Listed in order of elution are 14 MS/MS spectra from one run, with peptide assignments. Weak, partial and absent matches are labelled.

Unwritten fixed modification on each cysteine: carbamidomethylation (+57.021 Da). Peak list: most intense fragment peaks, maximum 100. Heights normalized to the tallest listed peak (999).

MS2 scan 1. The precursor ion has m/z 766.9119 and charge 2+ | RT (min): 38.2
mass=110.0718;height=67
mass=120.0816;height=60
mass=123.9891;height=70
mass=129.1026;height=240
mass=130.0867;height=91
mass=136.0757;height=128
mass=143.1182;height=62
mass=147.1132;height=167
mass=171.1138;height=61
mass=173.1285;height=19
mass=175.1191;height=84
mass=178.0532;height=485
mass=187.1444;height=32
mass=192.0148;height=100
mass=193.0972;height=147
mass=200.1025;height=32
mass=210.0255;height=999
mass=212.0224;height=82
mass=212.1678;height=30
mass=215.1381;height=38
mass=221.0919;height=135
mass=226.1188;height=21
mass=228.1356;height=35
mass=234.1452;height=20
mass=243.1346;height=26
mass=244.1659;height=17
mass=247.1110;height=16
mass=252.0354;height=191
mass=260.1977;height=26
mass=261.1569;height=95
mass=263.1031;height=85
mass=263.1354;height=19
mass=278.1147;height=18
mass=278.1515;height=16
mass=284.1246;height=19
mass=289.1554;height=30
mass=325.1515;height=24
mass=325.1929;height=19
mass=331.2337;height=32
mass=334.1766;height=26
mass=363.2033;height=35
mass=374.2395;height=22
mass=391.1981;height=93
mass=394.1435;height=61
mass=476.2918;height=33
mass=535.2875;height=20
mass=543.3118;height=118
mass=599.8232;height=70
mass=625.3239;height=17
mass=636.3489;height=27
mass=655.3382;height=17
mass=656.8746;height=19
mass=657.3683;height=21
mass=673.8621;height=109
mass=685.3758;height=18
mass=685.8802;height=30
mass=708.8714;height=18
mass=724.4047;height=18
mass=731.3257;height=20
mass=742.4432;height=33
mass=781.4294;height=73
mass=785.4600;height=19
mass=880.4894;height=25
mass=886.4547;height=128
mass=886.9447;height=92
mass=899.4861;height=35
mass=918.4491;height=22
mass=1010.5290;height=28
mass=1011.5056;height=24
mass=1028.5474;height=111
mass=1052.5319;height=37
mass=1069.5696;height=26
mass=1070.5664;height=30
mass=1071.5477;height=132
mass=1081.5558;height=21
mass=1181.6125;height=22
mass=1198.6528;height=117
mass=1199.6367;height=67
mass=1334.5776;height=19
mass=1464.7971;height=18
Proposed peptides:
1) GYIGIENNKPDAIK as its M+1 isotope, 99%
PTMs: none | Matched intensity: 29% | Backbone bonds with an ion: 10 of 13 | Order taken from the database: G1-Y2, N8-K9, P10-D11
Peaks accounted for: y1 (147.1132), y2 (260.1977), y3 (331.2337), y5 (543.3118), y7 (785.4600), y8 (899.4861), y9 (1028.5474), y11 (1198.6528), y11(2+) (599.8232), b2 (221.0919), b3 (334.1766), b4 (391.1981), y1-H2O (129.1026), y1-NH3 (130.0867), y9-H2O (1010.5290), y9-NH3 (1011.5056), y11-NH3 (1181.6125), a2 (193.0972), a4 (363.2033), internal-PDA (284.1246), immonium Y (136.0757)

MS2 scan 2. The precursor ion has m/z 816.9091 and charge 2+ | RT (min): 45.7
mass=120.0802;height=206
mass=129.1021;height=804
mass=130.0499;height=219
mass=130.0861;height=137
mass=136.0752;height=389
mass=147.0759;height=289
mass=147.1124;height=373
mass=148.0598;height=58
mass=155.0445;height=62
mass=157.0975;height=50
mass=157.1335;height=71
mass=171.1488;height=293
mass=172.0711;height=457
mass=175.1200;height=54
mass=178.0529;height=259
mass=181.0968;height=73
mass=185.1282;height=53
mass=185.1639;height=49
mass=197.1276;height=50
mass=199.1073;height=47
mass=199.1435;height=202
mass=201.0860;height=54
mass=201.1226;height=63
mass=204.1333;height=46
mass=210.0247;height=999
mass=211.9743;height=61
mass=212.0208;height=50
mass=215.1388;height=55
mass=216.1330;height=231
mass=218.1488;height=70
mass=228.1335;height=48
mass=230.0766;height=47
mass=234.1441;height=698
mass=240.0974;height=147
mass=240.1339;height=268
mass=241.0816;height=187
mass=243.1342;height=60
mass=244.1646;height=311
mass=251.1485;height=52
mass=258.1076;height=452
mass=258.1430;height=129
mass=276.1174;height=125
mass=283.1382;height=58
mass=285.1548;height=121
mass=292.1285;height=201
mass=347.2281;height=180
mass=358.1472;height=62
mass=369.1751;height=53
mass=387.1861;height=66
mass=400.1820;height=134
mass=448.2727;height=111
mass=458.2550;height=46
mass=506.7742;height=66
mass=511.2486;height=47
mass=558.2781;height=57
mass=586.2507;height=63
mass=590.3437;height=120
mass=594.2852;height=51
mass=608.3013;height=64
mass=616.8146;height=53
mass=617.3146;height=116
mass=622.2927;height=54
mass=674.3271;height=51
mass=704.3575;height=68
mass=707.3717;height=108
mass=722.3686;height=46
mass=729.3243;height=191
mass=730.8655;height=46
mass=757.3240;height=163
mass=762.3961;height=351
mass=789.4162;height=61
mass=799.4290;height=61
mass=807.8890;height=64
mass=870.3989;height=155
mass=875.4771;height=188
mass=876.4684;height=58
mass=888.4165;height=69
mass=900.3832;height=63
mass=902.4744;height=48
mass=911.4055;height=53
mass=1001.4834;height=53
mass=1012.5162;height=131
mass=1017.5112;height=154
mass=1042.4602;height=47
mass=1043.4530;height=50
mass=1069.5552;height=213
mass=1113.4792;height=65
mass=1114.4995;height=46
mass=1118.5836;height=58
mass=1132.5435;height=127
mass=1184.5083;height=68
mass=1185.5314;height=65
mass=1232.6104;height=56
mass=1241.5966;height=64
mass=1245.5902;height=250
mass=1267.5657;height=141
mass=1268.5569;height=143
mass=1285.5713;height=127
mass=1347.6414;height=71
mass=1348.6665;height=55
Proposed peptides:
1) EKEIMLAQMAQDPK as its M+1 isotope, 70%
Peaks accounted for: y1 (147.1124), y2 (244.1646), y8 (888.4165), y10 (1132.5435), b2 (258.1430), b3 (387.1861), y1-H2O (129.1021), y1-NH3 (130.0861), b2-H2O (240.1339), b3-H2O (369.1751), precursor-NH3(2+) (807.8890)

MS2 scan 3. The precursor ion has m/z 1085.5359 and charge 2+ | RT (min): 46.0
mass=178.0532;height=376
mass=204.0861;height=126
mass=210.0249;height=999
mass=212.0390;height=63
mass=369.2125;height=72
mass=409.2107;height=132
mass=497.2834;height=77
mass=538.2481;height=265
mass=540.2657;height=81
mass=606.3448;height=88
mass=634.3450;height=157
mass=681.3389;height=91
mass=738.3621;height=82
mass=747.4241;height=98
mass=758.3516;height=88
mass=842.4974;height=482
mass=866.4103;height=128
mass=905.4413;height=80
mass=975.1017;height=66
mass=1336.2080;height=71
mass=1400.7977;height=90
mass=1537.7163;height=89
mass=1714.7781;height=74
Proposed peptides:
1) LFVHHIQNAEN(deam)GATVEFDK, 80%
Peaks accounted for: y3 (409.2107), y4 (538.2481), y6 (738.3621), y8 (866.4103), b4 (497.2834), b5 (634.3450), b6 (747.4241), b12(2+) (681.3389), b14-H2O(2+) (758.3516), a5 (606.3448)

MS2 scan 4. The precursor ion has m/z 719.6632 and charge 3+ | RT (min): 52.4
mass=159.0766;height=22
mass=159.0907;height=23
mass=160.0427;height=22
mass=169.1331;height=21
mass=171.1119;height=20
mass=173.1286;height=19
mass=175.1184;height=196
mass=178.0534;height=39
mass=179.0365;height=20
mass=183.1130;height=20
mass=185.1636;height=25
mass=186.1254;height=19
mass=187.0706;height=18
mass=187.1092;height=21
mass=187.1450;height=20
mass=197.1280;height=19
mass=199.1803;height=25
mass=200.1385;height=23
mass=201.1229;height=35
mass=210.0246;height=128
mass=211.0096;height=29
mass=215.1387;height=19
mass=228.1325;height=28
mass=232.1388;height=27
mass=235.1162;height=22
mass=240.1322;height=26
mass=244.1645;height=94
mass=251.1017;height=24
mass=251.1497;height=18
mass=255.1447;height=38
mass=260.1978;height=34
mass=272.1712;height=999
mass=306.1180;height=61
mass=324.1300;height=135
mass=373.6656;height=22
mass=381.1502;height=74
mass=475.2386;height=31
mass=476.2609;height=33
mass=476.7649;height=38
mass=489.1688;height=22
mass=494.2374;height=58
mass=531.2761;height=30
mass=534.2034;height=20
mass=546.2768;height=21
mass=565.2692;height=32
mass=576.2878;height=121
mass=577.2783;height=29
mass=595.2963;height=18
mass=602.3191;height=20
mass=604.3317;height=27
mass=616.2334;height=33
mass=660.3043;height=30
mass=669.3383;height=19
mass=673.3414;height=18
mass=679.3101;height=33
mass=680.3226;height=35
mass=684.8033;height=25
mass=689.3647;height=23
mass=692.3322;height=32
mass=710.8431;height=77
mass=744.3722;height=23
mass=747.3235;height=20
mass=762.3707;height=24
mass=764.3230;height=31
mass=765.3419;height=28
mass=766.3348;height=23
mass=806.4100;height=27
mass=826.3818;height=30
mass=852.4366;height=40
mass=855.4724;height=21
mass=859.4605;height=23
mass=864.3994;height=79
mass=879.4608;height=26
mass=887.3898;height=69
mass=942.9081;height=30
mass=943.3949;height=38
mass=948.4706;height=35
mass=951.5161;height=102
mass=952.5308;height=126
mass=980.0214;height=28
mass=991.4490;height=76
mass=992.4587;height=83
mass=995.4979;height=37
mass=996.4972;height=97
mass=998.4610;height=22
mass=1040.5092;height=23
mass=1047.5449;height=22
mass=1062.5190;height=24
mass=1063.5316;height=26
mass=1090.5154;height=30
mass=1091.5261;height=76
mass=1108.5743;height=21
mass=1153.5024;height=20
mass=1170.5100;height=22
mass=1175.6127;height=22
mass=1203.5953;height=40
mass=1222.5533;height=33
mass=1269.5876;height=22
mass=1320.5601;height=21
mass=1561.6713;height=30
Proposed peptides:
1) DAHGLANFDGTAVYEHADPR as its M+1 isotope, 99%
PTMs: none | Matched intensity: 43% | Backbone bonds with an ion: 12 of 19 | Order taken from the database: D1-A2, D9-A12, Y14-E15, H16-D18
Peaks accounted for: y1 (175.1184), y2 (272.1712), y5 (595.2963), y7 (887.3898), b2 (187.0706), b3 (324.1300), b4 (381.1502), b5 (494.2374), b6 (565.2692), b7 (679.3101), b8 (826.3818), b12 (1170.5100), b13 (1269.5876), b15 (1561.6713), b18(2+) (942.9081), b19(2+) (991.4490), y2-NH3 (255.1447), y5-H2O (577.2783), b3-H2O (306.1180), b12-NH3 (1153.5024), a2 (159.0766), internal-GL (171.1119)

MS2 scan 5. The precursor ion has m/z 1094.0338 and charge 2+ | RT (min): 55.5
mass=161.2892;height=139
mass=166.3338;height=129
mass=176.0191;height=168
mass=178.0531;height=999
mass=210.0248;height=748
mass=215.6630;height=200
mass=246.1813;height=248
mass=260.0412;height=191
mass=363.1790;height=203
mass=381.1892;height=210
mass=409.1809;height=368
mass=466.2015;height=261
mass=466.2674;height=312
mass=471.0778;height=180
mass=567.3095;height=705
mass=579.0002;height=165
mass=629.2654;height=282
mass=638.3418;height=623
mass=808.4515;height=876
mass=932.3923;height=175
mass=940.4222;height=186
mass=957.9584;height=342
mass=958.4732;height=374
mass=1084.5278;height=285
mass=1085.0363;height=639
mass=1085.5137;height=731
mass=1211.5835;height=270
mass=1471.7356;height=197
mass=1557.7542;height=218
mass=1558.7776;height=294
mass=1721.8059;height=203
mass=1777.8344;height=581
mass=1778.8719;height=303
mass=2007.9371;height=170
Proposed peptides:
1) EAAHGYSSYGN(deam)QIGLATGYVK, 65%
2) EAAHGYSSYGNQ(deam)IGLATGYVK, 10%
3) EAAHGYSSYGNQIGLATGYVK as its M+1 isotope, 10%
The 1 Da shift has two readings: isotope or deamidation.
Peaks accounted for for the leading candidate: y2 (246.1813), y4 (466.2674), y5 (567.3095), y6 (638.3418), y8 (808.4515), y14 (1471.7356), y15 (1558.7776), y17 (1778.8719), y18(2+) (958.4732), b4 (409.1809), b5 (466.2015), b6 (629.2654), b17 (1721.8059), a4 (381.1892), precursor-H2O(2+) (1085.0363), precursor-NH3(2+) (1085.5137)

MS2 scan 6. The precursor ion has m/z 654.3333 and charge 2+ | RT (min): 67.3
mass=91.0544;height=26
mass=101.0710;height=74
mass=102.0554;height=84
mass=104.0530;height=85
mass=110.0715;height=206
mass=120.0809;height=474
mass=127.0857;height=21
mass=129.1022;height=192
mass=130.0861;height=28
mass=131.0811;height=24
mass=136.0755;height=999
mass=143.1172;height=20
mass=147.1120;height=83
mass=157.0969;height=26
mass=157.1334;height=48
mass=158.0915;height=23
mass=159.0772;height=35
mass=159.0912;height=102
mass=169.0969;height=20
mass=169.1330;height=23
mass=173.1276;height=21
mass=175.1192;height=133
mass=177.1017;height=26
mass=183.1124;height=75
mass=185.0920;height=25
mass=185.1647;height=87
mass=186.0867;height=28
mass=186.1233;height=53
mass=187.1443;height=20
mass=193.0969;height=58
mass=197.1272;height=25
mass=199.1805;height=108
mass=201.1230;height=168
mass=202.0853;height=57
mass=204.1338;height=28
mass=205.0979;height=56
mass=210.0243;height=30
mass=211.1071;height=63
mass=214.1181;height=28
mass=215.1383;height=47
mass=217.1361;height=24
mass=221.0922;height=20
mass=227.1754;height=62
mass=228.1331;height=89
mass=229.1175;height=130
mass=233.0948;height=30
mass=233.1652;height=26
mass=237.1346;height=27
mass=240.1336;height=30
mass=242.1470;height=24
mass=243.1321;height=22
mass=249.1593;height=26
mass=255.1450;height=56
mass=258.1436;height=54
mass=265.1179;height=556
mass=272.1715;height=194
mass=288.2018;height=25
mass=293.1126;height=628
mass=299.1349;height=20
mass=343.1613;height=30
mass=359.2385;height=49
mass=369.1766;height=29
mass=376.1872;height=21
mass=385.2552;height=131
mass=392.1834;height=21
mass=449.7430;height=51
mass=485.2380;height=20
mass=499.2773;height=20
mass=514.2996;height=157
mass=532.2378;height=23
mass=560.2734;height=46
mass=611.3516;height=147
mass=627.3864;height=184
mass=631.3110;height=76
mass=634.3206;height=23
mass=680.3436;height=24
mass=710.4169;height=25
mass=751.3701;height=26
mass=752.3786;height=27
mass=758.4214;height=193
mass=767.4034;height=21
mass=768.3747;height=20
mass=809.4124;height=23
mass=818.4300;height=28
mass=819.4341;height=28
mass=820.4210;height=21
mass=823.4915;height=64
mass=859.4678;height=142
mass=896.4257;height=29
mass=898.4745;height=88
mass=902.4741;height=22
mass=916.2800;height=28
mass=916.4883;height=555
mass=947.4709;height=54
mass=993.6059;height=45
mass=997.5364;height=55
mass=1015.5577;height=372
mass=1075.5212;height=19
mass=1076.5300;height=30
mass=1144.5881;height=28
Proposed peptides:
1) YQ(deam)VGTMIEIPR, 99%
PTMs: deamidation on Q2 | Matched intensity: 63% | Backbone bonds with an ion: 10 of 10 | Order taken from the database: none
Peaks accounted for: y1 (175.1192), y2 (272.1715), y3 (385.2552), y4 (514.2996), y5 (627.3864), y6 (758.4214), y7 (859.4678), y8 (916.4883), y9 (1015.5577), y10 (1144.5881), b2 (293.1126), b3 (392.1834), y1-NH3 (158.0915), y2-NH3 (255.1450), y8-H2O (898.4745), y8-H2O(2+) (449.7430), y9-H2O (997.5364), y9-H2O(2+) (499.2773), b5-H2O (532.2378), a2 (265.1179), internal-VG-CO (129.1022), internal-GT-CO (131.0811), internal-VG (157.0969), internal-GT (159.0772), internal-Q(deam)V-CO (201.1230), internal-IE-CO (215.1383), internal-Q(deam)V (229.1175), internal-TM (233.0948), internal-VGT-H2O (240.1336), internal-IE (243.1321), internal-VGT (258.1436), immonium E (102.0554), immonium M (104.0530), immonium Y (136.0755)

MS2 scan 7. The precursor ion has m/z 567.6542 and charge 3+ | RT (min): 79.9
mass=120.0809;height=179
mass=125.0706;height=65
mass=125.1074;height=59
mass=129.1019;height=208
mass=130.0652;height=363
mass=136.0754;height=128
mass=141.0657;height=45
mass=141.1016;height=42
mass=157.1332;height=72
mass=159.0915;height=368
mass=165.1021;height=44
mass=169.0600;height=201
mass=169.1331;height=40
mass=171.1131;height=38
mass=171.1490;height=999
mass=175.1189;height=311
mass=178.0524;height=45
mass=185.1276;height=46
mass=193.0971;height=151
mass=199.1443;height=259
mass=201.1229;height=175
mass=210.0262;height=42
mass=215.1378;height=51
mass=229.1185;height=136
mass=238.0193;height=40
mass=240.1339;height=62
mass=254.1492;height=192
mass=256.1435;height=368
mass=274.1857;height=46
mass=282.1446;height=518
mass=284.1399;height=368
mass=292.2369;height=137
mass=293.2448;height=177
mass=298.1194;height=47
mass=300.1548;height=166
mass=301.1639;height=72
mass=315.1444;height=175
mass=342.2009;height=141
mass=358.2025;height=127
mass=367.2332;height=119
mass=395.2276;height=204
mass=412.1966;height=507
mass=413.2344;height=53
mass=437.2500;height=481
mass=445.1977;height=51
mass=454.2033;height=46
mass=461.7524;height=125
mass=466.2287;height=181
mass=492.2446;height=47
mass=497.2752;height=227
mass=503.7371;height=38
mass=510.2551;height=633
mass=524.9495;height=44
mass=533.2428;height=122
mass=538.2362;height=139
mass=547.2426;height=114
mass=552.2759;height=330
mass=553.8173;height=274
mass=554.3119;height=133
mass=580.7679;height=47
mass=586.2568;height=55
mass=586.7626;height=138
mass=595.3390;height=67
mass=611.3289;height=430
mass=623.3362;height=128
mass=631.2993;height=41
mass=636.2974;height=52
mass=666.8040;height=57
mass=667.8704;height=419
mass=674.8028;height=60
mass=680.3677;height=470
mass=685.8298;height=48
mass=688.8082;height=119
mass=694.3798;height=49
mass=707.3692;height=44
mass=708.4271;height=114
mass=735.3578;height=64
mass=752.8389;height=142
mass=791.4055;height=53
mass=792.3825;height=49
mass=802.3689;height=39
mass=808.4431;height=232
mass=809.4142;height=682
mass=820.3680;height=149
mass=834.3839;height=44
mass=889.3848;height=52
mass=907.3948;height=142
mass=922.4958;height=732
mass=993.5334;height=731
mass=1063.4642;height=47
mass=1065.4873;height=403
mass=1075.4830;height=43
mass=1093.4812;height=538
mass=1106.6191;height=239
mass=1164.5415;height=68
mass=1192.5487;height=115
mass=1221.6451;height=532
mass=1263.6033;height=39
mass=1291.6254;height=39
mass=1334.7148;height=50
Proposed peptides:
1) LT(-h2o)GLLDLALEKDYVR, 55%
Peaks accounted for: y1 (175.1189), y2 (274.1857), y3 (437.2500), y4 (552.2759), y5 (680.3677), y6 (809.4142), y7 (922.4958), y7(2+) (461.7524), y8 (993.5334), y8(2+) (497.2752), y9 (1106.6191), y9(2+) (553.8173), y10 (1221.6451), y10(2+) (611.3289), y11(2+) (667.8704), b3 (254.1492), b4 (367.2332), b6 (595.3390), b7 (708.4271), y6-H2O (791.4055), y6-NH3 (792.3825), a2 (169.1331), internal-DLA (300.1548), internal-LLD (342.2009), immonium Y (136.0754)

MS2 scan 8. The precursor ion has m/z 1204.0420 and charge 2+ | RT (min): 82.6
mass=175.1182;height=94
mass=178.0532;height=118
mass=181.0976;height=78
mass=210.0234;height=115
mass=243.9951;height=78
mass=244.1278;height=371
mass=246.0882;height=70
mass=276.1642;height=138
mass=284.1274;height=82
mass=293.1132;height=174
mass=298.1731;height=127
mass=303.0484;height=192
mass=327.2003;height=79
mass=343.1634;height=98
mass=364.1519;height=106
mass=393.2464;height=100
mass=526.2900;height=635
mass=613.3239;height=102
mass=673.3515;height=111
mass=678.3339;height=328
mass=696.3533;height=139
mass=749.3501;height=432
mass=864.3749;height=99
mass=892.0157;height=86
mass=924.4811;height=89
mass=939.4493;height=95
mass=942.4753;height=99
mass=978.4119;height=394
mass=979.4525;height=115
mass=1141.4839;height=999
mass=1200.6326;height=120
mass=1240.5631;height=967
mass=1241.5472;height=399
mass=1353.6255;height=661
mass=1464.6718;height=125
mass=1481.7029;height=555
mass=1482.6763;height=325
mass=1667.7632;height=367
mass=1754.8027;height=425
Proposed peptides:
1) YEATSTSWQIVCNDASWETR as its M+3 isotope, 85%
PTMs: only the fixed ones | Matched intensity: 18% | Backbone bonds with an ion: 8 of 19 | Order taken from the database: Y1-E2, T4-C12, S16-E18
Peaks accounted for: y1 (175.1182), y2 (276.1642), y5 (678.3339), y6 (749.3501), y7 (864.3749), y8 (978.4119), b2 (293.1132), b3 (364.1519)

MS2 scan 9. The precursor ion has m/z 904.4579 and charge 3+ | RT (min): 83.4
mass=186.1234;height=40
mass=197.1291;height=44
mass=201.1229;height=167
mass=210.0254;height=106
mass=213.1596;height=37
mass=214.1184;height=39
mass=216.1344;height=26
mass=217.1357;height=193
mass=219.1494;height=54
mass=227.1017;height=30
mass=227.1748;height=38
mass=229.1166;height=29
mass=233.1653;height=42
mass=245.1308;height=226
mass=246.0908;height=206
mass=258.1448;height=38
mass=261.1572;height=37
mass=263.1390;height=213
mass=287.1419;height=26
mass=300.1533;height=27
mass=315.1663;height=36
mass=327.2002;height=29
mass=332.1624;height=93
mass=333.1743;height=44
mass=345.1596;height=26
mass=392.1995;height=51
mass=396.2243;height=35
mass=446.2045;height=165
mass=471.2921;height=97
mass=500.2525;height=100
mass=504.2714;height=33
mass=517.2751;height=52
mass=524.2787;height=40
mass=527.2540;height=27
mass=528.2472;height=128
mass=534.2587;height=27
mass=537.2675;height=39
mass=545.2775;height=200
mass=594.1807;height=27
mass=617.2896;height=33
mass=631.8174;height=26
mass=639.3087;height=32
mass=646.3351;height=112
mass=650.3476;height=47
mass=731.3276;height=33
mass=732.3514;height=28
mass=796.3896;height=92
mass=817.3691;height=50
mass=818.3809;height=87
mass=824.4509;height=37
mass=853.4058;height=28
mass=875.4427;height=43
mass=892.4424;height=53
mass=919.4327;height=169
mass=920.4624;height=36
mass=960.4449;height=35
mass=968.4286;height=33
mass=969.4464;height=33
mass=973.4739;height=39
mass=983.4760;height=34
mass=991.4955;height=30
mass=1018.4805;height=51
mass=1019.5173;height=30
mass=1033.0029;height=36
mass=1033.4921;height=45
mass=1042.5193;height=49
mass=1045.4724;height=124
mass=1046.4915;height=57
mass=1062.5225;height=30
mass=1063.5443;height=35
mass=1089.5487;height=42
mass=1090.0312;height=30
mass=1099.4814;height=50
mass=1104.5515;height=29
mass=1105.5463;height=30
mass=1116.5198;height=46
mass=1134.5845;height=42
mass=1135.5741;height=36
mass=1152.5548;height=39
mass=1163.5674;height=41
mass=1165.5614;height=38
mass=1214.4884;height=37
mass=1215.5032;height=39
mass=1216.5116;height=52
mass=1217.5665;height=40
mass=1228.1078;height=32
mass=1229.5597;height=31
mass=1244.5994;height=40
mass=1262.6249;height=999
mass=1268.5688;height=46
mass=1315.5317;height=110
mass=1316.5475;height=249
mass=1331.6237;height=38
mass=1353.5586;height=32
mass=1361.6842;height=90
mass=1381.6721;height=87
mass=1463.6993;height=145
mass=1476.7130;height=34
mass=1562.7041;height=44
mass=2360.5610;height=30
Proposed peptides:
1) SGIEFIVSEASKPVYGEIWN(deam)NKDK, 60%
Peaks accounted for: y4 (504.2714), y9 (1104.5515), y12 (1463.6993), y12(2+) (732.3514), y13(2+) (796.3896), y15(2+) (875.4427), y17(2+) (983.4760), y18(2+) (1033.0029), y19(2+) (1089.5487), b3 (258.1448), b5 (534.2587), b21-H2O(2+) (1152.5548), y9+i (1105.5463)

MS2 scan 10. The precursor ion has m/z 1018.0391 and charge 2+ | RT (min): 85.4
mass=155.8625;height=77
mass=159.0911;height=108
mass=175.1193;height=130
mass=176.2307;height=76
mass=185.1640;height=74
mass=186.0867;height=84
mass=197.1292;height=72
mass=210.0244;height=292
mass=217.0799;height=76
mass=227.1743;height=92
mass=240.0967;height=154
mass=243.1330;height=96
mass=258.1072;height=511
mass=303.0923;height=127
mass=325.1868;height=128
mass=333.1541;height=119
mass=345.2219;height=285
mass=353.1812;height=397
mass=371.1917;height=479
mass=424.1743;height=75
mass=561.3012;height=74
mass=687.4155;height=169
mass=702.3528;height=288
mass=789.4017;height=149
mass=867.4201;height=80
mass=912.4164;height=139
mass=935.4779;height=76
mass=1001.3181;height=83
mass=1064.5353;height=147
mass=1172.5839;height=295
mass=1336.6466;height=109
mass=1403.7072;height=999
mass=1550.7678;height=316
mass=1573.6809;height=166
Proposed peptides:
1) EQIIFPEIDFDKVDAVR as its M+1 isotope, 99%
PTMs: none | Matched intensity: 62% | Backbone bonds with an ion: 8 of 16 | Order taken from the database: E1-Q2, P6-I8, D9-D11, K12-D14, A15-V16
Peaks accounted for: y1 (175.1193), y3 (345.2219), y6 (687.4155), y9 (1064.5353), y12 (1403.7072), y12(2+) (702.3528), y13 (1550.7678), b2 (258.1072), b3 (371.1917), b2-H2O (240.0967), b3-H2O (353.1812), internal-II (227.1743), internal-EI (243.1330)

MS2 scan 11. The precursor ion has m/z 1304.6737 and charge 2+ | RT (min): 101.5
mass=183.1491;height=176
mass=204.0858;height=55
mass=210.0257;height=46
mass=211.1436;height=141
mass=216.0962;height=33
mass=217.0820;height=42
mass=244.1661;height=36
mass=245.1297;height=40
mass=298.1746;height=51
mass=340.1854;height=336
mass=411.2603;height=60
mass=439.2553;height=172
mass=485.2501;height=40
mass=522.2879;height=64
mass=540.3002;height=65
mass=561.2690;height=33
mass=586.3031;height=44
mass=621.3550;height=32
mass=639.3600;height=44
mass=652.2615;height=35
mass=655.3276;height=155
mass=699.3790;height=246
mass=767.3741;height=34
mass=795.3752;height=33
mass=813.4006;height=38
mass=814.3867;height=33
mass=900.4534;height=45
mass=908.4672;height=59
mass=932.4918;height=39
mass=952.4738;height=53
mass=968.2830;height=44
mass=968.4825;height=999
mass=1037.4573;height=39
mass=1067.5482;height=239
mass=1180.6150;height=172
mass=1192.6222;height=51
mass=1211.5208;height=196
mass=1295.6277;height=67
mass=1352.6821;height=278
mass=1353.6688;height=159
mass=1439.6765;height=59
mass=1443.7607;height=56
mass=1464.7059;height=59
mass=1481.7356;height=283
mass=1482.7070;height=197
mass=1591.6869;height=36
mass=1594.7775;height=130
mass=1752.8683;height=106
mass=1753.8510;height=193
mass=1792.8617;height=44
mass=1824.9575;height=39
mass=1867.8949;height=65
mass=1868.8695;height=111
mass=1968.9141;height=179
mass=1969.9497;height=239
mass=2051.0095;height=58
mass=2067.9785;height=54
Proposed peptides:
1) SLPIEVTN(deam)GTLEGDIVPGDITFYR as its M+1 isotope, 80%
2) SLPIEVTNGTLEGDIVPGDITFYR as its M+2 isotope, 10%
The 1 Da shift has two readings: isotope or deamidation.
Peaks accounted for for the leading candidate: y3 (485.2501), y4 (586.3031), y5 (699.3790), y8 (968.4825), y9 (1067.5482), y10 (1180.6150), y12 (1352.6821), y13 (1481.7356), y16 (1752.8683), y17 (1867.8949), b3 (298.1746), b4 (411.2603), b5 (540.3002), b6 (639.3600), y13-NH3 (1464.7059), y19-NH3 (2051.0095), b5-H2O (522.2879), b6-H2O (621.3550), precursor-NH3(2+) (1295.6277), internal-LP-CO (183.1491), internal-LP (211.1436), internal-TN(deam) (217.0820), internal-PIE (340.1854), internal-PIEV (439.2553), internal-PIEVTN(deam) (655.3276)

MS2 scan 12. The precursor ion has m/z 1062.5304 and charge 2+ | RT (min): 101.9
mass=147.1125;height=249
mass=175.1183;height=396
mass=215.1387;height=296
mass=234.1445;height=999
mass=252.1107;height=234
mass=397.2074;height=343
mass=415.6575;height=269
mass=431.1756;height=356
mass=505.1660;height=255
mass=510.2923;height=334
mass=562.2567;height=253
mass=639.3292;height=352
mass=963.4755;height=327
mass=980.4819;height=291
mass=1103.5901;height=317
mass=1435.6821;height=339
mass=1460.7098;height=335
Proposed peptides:
1) SDIDYEVAEHLIVELYSK as its M+1 isotope, 90%
PTMs: none | Matched intensity: 44% | Backbone bonds with an ion: 6 of 17 | Order taken from the database: S1-D4, Y5-V13
Peaks accounted for: y1 (147.1125), y2 (234.1445), y3 (397.2074), y4 (510.2923), y5 (639.3292), b4 (431.1756)

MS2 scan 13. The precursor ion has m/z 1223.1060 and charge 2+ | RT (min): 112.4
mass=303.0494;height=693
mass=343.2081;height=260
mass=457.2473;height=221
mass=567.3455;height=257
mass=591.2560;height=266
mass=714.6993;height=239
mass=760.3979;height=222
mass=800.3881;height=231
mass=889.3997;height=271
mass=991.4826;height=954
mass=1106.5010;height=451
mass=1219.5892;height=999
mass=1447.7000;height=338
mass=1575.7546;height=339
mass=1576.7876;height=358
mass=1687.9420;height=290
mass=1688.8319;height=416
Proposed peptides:
1) EFGGFAFLENIIDGYSNLNPAR as its M+1 isotope, 90%
PTMs: none | Matched intensity: 57% | Backbone bonds with an ion: 7 of 21 | Order taken from the database: E1-F7, E9-I11, G14-L18, P20-R22
Peaks accounted for: y3 (343.2081), y4 (457.2473), y9 (991.4826), y10 (1106.5010), y11 (1219.5892), y14 (1575.7546), y15 (1688.8319), b6-H2O (591.2560)

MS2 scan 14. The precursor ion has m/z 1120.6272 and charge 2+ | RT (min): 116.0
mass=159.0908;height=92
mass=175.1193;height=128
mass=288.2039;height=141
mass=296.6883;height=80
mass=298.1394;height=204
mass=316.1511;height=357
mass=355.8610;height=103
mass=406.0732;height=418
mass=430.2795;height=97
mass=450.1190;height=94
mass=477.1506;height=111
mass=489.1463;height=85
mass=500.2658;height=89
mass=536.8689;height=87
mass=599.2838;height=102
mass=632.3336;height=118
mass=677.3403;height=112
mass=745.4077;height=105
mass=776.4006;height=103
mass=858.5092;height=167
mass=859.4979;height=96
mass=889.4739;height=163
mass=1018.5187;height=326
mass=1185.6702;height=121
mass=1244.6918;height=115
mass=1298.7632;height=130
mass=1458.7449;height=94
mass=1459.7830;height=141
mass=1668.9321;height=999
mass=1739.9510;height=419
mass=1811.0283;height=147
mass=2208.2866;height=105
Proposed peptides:
1) DSILAAPLCLDLVLLSDLAAR as its M+1 isotope, 99%
PTMs: only the fixed ones | Matched intensity: 56% | Backbone bonds with an ion: 11 of 20 | Order taken from the database: D1-I3, P7-C9, D11-V13, S16-D17, L18-A20
Peaks accounted for: y1 (175.1193), y4 (430.2795), y6 (632.3336), y7 (745.4077), y8 (858.5092), y11 (1185.6702), y12 (1298.7632), y15 (1668.9321), y16 (1739.9510), y17 (1811.0283), b3 (316.1511), b5 (500.2658), b3-H2O (298.1394), internal-PLCLD (599.2838)

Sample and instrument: Recorded for this sample: organism: human gut metagenome; material: feces; clinical group: healthy; extract: protein fraction from sequential DNA/RNA/protein extraction, in-gel tryptic digest. The protease here was trypsin. Spectra were acquired on Q Exactive HF.